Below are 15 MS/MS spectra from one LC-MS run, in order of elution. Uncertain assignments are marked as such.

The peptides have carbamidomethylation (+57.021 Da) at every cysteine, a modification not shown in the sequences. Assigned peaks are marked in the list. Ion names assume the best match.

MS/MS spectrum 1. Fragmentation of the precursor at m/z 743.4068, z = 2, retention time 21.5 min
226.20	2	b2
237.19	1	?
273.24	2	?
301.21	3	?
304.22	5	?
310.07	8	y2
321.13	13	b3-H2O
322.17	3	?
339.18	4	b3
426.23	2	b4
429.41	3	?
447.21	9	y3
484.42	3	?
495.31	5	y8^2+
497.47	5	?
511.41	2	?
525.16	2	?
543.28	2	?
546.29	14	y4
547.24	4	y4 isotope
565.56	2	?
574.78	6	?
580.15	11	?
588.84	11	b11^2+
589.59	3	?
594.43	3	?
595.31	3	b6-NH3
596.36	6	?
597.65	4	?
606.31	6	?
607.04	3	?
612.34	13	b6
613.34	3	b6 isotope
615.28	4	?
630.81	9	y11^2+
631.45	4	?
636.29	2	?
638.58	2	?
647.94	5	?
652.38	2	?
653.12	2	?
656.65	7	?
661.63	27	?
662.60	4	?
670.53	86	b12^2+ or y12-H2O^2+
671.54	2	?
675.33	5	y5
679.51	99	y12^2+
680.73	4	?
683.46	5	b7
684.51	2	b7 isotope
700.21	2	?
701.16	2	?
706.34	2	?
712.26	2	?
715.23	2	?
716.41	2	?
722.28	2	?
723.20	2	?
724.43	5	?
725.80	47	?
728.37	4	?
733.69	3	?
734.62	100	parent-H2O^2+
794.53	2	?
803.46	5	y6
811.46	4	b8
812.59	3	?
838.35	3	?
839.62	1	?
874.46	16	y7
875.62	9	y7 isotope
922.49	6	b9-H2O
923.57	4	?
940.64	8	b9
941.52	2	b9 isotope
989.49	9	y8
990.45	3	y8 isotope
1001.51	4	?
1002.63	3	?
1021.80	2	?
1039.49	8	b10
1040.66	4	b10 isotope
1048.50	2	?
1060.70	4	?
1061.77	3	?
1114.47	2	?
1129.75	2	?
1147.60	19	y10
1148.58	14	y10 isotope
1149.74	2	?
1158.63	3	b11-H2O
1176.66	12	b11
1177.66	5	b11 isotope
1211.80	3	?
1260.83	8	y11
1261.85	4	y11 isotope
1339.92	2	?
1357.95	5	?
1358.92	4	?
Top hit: KPISADAKEVHYK, probability 0.99
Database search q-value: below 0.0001; Taxon: Mus musculus

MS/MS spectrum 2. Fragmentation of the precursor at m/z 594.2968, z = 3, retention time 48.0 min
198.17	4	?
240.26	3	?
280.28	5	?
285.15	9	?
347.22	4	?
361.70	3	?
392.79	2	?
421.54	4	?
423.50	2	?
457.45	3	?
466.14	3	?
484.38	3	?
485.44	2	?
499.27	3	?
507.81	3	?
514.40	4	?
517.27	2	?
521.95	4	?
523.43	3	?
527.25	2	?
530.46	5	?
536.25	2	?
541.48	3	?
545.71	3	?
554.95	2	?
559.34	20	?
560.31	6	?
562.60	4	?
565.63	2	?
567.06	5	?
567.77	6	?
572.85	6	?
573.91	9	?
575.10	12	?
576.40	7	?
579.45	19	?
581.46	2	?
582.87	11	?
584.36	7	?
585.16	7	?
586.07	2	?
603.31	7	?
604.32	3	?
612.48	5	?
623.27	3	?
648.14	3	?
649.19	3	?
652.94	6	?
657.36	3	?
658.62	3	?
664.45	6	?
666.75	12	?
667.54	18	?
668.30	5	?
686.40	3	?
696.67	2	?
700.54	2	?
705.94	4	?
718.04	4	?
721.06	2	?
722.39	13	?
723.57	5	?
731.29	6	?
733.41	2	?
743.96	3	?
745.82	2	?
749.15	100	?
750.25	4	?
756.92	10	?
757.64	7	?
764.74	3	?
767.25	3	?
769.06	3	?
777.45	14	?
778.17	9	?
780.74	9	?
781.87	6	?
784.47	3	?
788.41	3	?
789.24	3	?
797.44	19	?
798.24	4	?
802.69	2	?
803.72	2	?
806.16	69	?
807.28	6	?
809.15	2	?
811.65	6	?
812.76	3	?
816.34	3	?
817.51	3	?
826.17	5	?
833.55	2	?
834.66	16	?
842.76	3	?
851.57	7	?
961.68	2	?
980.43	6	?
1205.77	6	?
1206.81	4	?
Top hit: unknown

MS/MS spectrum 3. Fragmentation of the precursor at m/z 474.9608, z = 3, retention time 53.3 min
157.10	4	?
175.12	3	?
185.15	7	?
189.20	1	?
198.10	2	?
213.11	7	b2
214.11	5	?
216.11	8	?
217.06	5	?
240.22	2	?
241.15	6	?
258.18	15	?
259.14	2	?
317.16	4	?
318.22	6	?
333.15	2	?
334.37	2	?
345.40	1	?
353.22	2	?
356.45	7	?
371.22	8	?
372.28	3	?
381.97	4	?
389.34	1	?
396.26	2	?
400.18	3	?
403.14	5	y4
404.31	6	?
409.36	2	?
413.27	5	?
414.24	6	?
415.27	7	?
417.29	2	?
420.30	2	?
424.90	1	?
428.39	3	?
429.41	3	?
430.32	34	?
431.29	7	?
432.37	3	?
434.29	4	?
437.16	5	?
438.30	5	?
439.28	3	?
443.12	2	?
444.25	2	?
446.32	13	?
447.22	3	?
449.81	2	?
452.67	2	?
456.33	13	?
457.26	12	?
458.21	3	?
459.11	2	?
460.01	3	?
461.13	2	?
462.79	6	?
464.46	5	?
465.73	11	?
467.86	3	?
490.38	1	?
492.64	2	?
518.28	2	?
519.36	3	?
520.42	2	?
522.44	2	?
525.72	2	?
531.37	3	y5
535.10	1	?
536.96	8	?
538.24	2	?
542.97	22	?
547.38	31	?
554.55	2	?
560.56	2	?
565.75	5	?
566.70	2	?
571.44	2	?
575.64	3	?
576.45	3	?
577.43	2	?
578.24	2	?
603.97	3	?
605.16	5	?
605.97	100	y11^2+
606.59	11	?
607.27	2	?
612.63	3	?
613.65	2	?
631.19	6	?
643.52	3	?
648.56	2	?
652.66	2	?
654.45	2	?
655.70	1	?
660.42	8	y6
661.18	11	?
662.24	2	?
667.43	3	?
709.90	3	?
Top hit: IVPNILLEQGKAK, probability 0.85 / none of these, probability 0.15
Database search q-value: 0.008; Taxon: Mus musculus

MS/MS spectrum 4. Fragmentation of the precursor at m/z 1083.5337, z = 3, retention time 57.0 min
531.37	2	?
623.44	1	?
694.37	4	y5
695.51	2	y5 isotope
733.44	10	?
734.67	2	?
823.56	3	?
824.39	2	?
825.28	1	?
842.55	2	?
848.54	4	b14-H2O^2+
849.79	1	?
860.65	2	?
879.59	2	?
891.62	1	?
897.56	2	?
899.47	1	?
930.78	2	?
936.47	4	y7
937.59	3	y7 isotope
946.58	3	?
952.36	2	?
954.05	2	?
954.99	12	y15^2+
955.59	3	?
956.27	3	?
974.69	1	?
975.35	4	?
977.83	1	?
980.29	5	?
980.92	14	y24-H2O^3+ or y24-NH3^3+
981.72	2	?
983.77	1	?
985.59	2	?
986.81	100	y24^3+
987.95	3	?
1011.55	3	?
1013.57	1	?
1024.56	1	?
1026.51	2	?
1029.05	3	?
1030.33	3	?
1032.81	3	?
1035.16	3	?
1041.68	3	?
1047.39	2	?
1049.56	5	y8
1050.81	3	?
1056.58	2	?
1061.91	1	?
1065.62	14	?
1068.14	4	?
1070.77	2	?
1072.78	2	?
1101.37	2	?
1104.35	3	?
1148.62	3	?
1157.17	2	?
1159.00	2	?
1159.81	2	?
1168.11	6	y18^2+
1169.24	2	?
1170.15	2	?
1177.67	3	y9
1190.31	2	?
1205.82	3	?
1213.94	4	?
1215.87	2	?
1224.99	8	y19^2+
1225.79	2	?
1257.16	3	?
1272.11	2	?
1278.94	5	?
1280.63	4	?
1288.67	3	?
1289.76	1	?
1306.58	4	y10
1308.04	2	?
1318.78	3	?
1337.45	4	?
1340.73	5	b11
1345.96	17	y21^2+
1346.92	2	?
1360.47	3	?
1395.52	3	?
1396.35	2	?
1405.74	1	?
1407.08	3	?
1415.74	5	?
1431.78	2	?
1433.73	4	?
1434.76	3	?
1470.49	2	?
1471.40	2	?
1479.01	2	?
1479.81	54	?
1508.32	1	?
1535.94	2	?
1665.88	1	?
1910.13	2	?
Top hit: YKPAVNQIECHPYLTQEKLIEYCHSK, probability 0.99
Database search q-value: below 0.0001; Taxon: Mus musculus

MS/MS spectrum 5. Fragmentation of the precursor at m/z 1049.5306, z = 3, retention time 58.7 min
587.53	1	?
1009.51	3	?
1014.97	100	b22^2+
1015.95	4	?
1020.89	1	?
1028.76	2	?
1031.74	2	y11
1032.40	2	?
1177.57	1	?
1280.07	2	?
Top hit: KGTPASATGASTSSHCKAGAVTSSASLSSPALAK, probability 0.60 / none of these, probability 0.40

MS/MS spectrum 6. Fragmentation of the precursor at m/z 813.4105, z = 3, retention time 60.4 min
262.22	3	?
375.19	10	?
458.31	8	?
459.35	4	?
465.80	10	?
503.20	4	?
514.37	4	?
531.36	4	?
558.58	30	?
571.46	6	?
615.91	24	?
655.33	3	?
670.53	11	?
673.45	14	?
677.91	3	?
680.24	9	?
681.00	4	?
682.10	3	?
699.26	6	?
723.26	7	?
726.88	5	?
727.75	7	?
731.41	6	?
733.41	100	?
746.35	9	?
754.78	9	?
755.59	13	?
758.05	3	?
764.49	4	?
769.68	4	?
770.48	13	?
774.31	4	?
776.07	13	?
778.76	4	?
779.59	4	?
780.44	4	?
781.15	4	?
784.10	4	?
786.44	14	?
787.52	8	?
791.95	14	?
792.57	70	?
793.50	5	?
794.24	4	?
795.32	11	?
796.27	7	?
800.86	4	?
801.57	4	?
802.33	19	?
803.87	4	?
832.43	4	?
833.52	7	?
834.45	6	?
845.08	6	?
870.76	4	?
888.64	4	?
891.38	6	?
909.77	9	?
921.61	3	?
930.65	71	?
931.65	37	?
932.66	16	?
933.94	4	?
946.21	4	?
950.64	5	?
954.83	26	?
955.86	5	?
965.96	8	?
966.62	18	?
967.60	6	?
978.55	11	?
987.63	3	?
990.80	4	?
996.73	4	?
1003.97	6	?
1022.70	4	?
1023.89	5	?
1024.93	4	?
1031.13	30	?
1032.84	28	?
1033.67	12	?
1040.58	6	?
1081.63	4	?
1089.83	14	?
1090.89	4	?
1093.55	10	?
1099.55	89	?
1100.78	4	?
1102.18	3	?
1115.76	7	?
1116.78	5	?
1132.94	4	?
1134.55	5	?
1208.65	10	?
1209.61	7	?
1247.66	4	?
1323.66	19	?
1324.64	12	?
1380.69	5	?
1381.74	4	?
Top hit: none found

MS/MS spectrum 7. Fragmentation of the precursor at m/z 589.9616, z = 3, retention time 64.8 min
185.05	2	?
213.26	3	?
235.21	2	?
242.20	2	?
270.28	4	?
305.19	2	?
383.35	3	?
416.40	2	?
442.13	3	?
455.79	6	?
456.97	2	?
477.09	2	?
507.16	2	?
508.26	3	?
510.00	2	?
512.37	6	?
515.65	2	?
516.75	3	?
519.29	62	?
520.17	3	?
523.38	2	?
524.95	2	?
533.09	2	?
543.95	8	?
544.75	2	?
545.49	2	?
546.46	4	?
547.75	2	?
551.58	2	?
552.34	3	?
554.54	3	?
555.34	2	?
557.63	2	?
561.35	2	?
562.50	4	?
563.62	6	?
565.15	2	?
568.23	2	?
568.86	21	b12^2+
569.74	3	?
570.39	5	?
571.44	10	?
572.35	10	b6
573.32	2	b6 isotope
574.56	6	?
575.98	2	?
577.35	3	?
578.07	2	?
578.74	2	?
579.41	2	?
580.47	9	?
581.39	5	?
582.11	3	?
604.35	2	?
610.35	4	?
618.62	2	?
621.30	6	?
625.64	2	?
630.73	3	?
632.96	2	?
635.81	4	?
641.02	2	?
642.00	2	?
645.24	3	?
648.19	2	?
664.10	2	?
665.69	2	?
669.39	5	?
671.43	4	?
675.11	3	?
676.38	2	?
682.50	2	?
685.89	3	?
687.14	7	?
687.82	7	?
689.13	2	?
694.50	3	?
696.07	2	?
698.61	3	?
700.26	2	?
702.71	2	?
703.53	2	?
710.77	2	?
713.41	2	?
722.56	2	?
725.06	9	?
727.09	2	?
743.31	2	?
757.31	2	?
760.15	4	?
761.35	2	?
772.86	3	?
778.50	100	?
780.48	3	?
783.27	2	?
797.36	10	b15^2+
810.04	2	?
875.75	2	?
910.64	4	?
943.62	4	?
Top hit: TSAKALYGTDGAYFFR, probability 0.55 / none of these, probability 0.45

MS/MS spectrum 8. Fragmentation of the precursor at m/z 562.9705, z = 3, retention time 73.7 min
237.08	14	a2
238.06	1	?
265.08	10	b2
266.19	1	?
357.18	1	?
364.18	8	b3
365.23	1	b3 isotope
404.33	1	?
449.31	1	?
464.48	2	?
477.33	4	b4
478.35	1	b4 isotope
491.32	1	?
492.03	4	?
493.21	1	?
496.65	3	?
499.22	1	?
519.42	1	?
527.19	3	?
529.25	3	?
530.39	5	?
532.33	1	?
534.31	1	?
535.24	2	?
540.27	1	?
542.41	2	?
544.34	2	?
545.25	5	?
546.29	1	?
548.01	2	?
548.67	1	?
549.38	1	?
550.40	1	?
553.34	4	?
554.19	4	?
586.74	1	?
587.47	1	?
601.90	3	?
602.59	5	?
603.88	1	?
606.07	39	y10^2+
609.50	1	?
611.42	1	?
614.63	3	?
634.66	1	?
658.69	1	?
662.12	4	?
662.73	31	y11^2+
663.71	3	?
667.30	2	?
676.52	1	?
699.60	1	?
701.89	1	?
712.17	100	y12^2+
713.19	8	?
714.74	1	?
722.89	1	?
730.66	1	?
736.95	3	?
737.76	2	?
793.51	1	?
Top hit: TYVLPADVDPWRVR, probability 0.90
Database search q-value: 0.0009; Taxon: Mus musculus

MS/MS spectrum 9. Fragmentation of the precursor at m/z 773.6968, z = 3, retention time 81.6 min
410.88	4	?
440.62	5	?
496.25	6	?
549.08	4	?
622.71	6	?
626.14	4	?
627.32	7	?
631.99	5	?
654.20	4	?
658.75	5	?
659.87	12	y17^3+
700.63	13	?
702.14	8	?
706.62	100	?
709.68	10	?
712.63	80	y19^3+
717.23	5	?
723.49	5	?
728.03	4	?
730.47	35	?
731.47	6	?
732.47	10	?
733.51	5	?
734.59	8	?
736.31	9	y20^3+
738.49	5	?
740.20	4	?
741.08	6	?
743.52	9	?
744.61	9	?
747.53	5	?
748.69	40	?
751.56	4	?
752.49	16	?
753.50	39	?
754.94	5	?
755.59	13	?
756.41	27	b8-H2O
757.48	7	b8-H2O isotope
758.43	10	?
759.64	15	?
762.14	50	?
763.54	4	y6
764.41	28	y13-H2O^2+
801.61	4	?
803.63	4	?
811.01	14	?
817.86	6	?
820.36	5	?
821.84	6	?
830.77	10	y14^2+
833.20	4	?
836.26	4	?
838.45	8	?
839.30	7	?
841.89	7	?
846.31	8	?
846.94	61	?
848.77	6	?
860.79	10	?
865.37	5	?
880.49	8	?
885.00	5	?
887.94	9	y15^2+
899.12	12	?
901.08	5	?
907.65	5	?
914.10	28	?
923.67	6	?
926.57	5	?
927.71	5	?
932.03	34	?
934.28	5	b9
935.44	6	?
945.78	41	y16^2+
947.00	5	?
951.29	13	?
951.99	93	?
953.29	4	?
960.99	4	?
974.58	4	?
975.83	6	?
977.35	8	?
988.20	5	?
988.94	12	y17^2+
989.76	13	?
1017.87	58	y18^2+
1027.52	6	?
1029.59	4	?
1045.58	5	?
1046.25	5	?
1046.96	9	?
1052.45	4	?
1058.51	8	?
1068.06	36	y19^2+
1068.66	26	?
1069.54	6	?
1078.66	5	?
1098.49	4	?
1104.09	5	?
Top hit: LATGSDDNCAAFFEGPPFKFK, probability 0.80 / none of these, probability 0.20

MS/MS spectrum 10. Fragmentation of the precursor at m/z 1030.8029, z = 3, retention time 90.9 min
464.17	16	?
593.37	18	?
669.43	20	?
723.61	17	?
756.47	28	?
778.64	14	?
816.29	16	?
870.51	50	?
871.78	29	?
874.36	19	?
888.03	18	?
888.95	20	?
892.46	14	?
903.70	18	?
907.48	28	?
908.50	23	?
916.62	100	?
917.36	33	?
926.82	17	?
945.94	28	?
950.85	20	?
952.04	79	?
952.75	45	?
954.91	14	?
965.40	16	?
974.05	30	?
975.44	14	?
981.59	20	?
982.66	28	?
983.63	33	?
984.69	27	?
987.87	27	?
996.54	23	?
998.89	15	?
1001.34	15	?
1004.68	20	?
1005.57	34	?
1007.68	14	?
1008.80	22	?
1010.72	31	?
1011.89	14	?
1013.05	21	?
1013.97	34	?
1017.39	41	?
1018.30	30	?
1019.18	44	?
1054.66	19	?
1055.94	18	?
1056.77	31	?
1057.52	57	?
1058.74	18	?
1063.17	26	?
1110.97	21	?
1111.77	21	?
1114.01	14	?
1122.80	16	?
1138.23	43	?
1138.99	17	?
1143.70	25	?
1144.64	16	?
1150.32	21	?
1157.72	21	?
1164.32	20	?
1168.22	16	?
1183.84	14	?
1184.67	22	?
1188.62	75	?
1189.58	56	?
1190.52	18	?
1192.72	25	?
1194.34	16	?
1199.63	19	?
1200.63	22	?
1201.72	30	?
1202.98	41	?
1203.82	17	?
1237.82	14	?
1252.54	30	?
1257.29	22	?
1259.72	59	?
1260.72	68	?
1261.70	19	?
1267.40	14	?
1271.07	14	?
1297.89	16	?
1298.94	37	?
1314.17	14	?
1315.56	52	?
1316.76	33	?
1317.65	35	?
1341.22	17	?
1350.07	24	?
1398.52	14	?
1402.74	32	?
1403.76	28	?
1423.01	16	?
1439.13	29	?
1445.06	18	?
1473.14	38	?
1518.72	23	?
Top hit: unassigned

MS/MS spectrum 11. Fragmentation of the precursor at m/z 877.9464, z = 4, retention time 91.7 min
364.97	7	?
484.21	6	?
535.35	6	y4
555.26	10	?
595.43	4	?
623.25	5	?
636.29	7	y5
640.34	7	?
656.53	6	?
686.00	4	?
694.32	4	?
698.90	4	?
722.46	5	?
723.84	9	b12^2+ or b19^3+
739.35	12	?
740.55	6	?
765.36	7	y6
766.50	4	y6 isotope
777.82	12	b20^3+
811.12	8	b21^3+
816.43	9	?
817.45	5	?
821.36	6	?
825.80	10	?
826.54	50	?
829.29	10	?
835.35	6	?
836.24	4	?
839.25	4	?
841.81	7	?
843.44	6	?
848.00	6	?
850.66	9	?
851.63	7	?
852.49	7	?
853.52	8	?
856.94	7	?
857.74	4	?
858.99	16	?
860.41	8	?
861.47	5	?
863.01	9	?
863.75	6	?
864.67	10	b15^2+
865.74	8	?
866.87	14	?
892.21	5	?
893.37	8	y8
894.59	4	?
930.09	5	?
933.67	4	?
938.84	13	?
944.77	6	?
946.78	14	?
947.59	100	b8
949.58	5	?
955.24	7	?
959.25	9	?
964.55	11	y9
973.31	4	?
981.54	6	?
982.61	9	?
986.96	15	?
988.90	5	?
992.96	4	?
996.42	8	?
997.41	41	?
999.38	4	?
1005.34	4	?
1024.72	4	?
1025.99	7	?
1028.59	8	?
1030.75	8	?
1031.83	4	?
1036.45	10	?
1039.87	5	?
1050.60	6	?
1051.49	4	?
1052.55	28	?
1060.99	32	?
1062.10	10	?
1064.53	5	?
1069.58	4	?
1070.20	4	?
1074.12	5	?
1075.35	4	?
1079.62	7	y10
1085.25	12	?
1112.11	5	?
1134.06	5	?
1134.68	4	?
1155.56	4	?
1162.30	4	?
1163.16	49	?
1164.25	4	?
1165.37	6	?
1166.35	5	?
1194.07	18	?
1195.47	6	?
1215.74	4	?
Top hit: EVKQGEEFEQKIGQPTLLLYVDAGAETMTQR, probability 0.98
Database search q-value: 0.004; Taxon: Mus musculus

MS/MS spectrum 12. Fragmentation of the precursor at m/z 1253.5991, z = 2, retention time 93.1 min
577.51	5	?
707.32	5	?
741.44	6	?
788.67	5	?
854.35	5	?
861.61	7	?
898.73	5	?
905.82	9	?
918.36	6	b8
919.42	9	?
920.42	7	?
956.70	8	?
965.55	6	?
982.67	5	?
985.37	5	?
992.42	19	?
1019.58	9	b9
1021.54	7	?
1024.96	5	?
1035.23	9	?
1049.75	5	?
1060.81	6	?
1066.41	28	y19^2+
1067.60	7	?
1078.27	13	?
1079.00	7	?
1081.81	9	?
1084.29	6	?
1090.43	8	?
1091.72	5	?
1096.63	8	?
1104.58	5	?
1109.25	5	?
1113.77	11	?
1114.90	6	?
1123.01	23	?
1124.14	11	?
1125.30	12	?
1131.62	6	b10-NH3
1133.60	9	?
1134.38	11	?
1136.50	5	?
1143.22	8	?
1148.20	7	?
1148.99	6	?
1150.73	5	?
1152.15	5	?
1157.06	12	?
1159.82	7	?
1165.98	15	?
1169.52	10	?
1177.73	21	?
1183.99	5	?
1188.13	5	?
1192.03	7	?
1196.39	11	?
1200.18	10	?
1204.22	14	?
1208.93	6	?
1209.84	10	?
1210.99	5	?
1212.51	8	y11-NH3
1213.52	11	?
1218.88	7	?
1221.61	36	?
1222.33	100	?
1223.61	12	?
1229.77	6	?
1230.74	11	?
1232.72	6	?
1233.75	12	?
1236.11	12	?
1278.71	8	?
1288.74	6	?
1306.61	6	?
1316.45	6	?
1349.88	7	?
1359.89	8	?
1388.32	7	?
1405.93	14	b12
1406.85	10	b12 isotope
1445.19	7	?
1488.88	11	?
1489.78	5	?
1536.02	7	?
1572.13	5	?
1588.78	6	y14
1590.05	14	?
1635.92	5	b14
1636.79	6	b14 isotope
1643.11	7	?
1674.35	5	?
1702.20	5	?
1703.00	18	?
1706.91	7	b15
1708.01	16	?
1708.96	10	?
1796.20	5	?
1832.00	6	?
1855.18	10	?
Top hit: M[Oxidation]DLTAKELTEEKETAFEFLSSA, probability 0.99
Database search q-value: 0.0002; Taxon: Mus musculus

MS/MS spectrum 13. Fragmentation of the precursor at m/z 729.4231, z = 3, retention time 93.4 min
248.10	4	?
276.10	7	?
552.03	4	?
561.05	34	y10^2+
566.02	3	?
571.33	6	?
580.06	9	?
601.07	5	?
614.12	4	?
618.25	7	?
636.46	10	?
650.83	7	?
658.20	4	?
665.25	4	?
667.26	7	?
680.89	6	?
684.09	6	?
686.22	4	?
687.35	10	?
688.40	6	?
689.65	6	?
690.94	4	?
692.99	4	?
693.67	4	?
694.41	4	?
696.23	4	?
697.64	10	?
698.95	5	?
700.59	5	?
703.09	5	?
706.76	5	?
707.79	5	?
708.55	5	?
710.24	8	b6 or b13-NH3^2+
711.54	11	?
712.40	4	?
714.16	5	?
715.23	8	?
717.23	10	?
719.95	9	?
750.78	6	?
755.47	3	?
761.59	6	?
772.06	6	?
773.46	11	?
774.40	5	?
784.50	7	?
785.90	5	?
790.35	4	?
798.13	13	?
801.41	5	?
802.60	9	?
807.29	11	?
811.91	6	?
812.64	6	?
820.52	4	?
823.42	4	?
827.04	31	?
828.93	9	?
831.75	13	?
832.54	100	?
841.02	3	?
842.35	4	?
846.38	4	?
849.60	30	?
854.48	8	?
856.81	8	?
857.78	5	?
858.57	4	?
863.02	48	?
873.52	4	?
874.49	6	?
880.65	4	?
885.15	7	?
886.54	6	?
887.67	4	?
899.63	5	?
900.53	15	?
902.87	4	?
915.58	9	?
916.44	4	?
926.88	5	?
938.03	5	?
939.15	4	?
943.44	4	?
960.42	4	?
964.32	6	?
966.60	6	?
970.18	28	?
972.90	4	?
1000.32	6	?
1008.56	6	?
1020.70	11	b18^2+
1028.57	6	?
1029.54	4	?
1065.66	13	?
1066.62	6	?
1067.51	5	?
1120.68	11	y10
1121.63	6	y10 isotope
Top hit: ELLLKILENSQPGTRFSLK, probability 0.55 / SVFKPFIFVPHISPLLDTK via the M+1 peak, probability 0.15 / none of these, probability 0.30
The fragments do not clearly separate these candidates.

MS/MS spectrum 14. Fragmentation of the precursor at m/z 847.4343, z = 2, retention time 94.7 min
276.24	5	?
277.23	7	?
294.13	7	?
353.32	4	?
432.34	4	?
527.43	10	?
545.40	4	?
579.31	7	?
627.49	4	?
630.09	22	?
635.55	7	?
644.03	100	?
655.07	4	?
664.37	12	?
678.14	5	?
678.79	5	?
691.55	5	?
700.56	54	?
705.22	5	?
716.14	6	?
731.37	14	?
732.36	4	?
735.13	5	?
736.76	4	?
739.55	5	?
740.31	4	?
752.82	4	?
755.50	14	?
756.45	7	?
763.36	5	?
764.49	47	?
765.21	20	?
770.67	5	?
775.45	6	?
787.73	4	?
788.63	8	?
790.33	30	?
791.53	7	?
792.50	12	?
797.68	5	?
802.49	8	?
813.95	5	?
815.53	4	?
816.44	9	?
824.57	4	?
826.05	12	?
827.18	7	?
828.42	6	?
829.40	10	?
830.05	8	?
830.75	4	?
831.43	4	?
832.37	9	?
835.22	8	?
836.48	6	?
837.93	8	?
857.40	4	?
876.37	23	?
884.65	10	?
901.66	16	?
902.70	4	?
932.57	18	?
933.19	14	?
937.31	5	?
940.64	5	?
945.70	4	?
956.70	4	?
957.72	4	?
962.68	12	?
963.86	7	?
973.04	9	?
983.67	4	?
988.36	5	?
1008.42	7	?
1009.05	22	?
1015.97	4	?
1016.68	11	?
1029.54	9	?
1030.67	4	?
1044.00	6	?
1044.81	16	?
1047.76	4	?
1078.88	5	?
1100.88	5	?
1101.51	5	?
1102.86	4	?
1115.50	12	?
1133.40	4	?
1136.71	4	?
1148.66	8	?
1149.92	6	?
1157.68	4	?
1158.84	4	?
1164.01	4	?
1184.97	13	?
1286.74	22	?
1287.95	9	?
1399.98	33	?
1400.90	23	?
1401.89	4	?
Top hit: not identified

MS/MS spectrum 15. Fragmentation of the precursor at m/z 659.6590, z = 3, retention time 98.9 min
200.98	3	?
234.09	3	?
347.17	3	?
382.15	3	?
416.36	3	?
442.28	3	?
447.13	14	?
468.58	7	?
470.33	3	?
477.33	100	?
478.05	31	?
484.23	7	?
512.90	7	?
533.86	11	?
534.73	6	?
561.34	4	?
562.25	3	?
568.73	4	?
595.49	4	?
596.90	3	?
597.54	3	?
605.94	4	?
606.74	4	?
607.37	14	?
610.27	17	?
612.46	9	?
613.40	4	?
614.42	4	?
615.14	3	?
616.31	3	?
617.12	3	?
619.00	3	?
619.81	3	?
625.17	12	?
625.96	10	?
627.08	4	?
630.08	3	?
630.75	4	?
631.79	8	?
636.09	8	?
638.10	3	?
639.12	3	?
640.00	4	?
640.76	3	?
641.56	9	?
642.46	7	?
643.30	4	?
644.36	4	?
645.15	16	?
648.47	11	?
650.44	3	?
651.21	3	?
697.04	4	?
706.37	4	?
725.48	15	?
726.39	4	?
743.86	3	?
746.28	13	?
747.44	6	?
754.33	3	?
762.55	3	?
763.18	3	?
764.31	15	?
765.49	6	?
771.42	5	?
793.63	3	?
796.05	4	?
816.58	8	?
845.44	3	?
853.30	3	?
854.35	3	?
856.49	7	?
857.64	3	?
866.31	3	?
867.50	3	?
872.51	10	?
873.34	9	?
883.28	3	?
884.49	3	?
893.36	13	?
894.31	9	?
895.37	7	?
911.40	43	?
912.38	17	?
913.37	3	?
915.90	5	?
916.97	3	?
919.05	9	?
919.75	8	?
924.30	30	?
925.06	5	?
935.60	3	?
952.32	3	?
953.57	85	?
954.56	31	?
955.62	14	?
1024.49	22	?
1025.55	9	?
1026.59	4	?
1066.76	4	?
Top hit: unknown

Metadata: Derived from Mus musculus. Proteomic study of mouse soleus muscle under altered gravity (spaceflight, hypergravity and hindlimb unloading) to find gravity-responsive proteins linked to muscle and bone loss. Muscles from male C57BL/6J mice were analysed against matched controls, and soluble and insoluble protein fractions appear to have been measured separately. Sample conditions: strain: C57BL/6J; material: soleus muscle; treatment: hypergravity. The protease used was trypsin. The data come from LTQ Orbitrap Elite. Fragments were measured at unit resolution, so match them within 0.5 m/z.